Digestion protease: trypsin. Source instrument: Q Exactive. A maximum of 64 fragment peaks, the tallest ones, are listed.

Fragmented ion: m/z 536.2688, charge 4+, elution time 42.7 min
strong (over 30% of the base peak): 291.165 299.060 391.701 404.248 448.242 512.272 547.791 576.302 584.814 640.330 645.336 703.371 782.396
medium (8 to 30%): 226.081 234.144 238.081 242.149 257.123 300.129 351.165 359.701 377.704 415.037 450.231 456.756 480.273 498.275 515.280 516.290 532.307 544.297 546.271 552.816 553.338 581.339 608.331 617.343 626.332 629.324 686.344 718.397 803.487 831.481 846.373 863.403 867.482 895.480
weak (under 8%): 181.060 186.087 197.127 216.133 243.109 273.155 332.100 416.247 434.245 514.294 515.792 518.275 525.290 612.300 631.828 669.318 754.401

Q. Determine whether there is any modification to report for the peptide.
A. Yes, record oxidation on M1 and carbamidomethylation on C12.

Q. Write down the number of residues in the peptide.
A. It has 19 residues.

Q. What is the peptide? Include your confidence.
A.
1) M[Oxidation]REIVHIQAGQC[Carbamidomethyl]GNQIGSK (0.99)

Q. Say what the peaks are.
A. 186.087 is internal-GQ, 216.133 is y2-H2O, 234.144 is y2, 242.149 is internal-IQ, 243.109 is internal-NQ, 257.123 is internal-QAG, 273.155 is y3-H2O, 291.165 is y3, 300.129 is internal-GNQ, 332.100 is internal-C[Carbamidomethyl]GN, 391.701 is b6++, 404.248 is y4, 448.242 is b7++, 512.272 is b8++, 514.294 is y5-H2O, 515.280 is y5-NH3, 518.275 is a4, 532.307 is y5, 546.271 is b4, 547.791 is b9++, 576.302 is b10++, 581.339 is b5-CH4SO, 617.343 is a5, 629.324 is y6-NH3, 640.330 is b11++, 645.336 is b5, 686.344 is y7-NH3, 703.371 is y7, 718.397 is b6-CH4SO, 754.401 is a6, 782.396 is b6, 831.481 is b7-CH4SO, 846.373 is y8-NH3, 863.403 is y8, 867.482 is a7, 895.480 is b7

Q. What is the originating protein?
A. Tubulin beta chain (MEDL_33565, A0A8S3SIQ1), residues 1 to 19; it is shared, with other genes numbering 2.

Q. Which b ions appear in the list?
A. b4, b5, b6, b7, b8, b9, b10 and b11.

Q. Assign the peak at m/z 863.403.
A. m/z 863.403, ion y8, the last 8 residues (CGNQIGSK), charge 1+.